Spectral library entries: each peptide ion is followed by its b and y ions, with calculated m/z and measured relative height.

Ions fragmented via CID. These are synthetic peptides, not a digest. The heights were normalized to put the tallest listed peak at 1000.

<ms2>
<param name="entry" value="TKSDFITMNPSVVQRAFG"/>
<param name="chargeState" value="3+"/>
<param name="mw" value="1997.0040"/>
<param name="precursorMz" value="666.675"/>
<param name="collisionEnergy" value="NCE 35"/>
<mz>223.1077 230.1499 294.1448 339.1901 346.6843 388.7243 397.2082 432.2089 450.2459 462.7284 480.7667 519.7499 537.7881 568.2762 578.3045 579.2773 603.3084 611.7922 653.8323 677.3729 692.3614 710.3743 774.8900 776.4413 783.9085 793.4091 841.4219 852.9406 863.4734 884.9380 888.4591 924.4495 948.9855 960.5261 961.9933 1038.4924 1074.5691 1321.6456</mz>
<rel>50 10 10 40 10 20 20 20 90 20 300 60 60 50 190 130 150 80 100 340 130 60 50 180 20 70 30 110 70 30 1000 70 20 110 70 120 30 10</rel>
<ion>"y2" "b2" "y3" "y6(2+)" "b6(2+)" "y7(2+)" "b7(2+)" "b4" "y4" "b8(2+)" "y9(2+)" "b9(2+)" "y10(2+)" "b10(2+)" "y5" "b5" "y11(2+)" "b11(2+)" "y12(2+)" "y6" "b6" "y13(2+)" "b14(2+)" "y7" "y14(2+)" "b7" "y15(2+)" "b15(2+)" "y8" "y16(2+)" "b16(2+)" "b8" "y17(2+)" "y9" "b17(2+)" "b9" "y10" "b12"</ion>
</ms2>

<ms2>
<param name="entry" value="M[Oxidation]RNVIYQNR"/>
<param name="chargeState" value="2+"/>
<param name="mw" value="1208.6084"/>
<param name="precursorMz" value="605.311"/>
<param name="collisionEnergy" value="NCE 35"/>
<mz>175.1190 289.1619 304.1438 417.2205 418.1867 453.7432 461.2342 517.2551 518.2557 531.7938 580.2838 630.3392 693.3679 792.4363 793.4025 906.4792 921.4611 1035.5040 1062.5803</mz>
<rel>143 143 143 190 143 95 95 143 143 286 810 714 667 333 571 1000 333 476 95</rel>
<ion>"y1" "y2" "b2" "y3" "b3" "y7(2+)" "b7(2+)" "b4" "b8(2+)" "y8(2+)" "y4" "b5" "y5" "y6" "b6" "y7" "b7" "b8" "y8"</ion>
</ms2>

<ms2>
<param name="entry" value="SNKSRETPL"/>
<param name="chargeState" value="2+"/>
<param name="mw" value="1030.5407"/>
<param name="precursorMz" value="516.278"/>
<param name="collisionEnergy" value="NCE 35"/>
<mz>202.0822 229.1547 287.1588 330.1772 351.6927 402.2039 415.7402 417.2092 450.7303 459.2449 472.7616 573.3104 615.3461 702.3781 803.4006 830.4730 900.4534</mz>
<rel>93 1000 40 147 27 93 320 13 760 586 187 40 67 586 680 120 40</rel>
<ion>"b2" "y2" "b5(2+)" "b3" "y6(2+)" "b7(2+)" "y7(2+)" "b4" "b8(2+)" "y4" "y8(2+)" "b5" "y5" "y6" "b7" "y7" "b8"</ion>
</ms2>

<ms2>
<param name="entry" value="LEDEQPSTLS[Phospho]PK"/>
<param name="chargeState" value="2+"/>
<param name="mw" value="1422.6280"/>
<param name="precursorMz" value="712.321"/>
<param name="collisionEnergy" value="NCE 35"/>
<mz>243.1339 244.1656 358.1609 411.1639 469.2231 487.2035 524.2480 533.7444 591.2579 615.2620 625.2957 799.3469 809.3804 900.3945 937.4390 1013.4786 1066.4817 1180.4769 1181.5085</mz>
<rel>70 40 80 100 90 110 60 20 80 400 40 20 1000 20 40 70 30 20 200</rel>
<ion>"b2" "y2" "b3" "y3" "y8(2+)" "b4" "y4" "y9(2+)" "y10(2+)" "b5" "y5" "b7" "y7" "b8" "y8" "b9" "y9" "b10" "y10"</ion>
</ms2>

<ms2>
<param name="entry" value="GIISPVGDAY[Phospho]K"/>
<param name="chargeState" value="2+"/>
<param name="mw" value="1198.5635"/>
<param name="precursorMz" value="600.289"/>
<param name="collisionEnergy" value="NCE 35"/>
<mz>171.1128 284.1969 371.2289 390.1425 415.1782 458.6942 461.1796 468.2816 515.2363 567.3501 571.7783 576.2065 624.3715 633.2280 732.2964 739.3985 810.4356 829.3492 916.3812 1029.4652 1053.4652</mz>
<rel>10 190 280 30 210 120 50 20 740 90 20 50 20 140 40 30 30 910 1000 160 20</rel>
<ion>"b2" "b3" "b4" "y2" "y7(2+)" "y8(2+)" "y3" "b5" "y9(2+)" "b6" "y10(2+)" "y4" "b7" "y5" "y6" "b8" "b9" "y7" "y8" "y9" "b10"</ion>
</ms2>

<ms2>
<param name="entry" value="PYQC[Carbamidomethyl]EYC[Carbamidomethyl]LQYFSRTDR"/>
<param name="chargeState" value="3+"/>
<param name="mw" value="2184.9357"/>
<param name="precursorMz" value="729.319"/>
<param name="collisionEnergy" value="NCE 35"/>
<mz>261.1234 389.1819 391.1936 472.7329 536.7621 549.2126 593.3042 634.3267 673.3195 678.2552 754.8512 819.3725 841.3185 899.3878 963.4171 1001.3492 1006.4193 1044.9487 1114.4332</mz>
<rel>70 80 20 30 30 20 40 10 110 30 220 210 20 860 1000 10 210 410 10</rel>
<ion>"b2" "b3" "y3" "y7(2+)" "y8(2+)" "b4" "y9(2+)" "y5" "y10(2+)" "b5" "y11(2+)" "y12(2+)" "b6" "y13(2+)" "y14(2+)" "b7" "b15(2+)" "y15(2+)" "b8"</ion>
</ms2>

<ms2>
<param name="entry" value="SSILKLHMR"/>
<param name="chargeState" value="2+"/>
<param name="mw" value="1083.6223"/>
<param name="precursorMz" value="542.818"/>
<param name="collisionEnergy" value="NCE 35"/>
<mz>175.0713 265.1708 278.6548 288.1554 306.1594 342.7023 390.2423 399.2444 401.2395 443.2184 455.7864 499.3024 529.3344 556.3024 642.4185 684.3974 779.4774 797.4814 910.5179</mz>
<rel>120 20 20 280 210 70 10 220 160 630 350 150 60 1000 220 820 130 440 180</rel>
<ion>"b2" "b5(2+)" "y4(2+)" "b3" "y2" "y5(2+)" "b7(2+)" "y6(2+)" "b4" "y3" "y7(2+)" "y8(2+)" "b5" "y4" "b6" "y5" "b7" "y6" "b8"</ion>
</ms2>